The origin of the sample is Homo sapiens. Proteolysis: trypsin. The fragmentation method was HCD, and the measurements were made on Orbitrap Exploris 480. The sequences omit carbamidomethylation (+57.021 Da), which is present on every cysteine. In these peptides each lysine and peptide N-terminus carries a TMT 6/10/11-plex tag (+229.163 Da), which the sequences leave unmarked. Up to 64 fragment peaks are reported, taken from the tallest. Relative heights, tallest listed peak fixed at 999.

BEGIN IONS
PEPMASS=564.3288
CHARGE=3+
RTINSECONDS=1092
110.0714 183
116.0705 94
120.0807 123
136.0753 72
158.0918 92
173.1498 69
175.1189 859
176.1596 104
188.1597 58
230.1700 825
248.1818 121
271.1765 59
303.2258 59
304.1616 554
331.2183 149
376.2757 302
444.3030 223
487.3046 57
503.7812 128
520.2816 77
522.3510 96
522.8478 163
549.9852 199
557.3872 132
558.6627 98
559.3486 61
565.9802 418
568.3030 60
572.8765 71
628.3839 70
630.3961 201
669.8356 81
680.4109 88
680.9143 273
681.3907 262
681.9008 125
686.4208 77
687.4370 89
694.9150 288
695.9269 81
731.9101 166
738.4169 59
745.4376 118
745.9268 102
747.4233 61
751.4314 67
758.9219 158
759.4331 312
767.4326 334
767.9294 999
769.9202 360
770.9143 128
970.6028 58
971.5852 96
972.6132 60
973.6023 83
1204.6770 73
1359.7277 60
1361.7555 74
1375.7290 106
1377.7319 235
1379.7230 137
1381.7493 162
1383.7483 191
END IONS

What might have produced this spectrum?
- TLIEKTNEER	99%

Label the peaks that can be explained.
y1-NH3 at 158.0918, y1 at 175.1189, intact tag at 230.1700, a1 at 303.2258, y2 at 304.1616, b1 at 331.2183, b2 at 444.3030, b5^2+ at 522.3510, b3 at 557.3872, b6^2+ at 572.8765, b4 at 686.4208

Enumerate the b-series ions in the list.
b1, b2, b3, b4, b5 and b6.

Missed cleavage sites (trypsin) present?
Missed after K5; count 1.

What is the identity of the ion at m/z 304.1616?
The ion y2 accounts for m/z 304.1616: the last 2 residues (ER), charge 1+.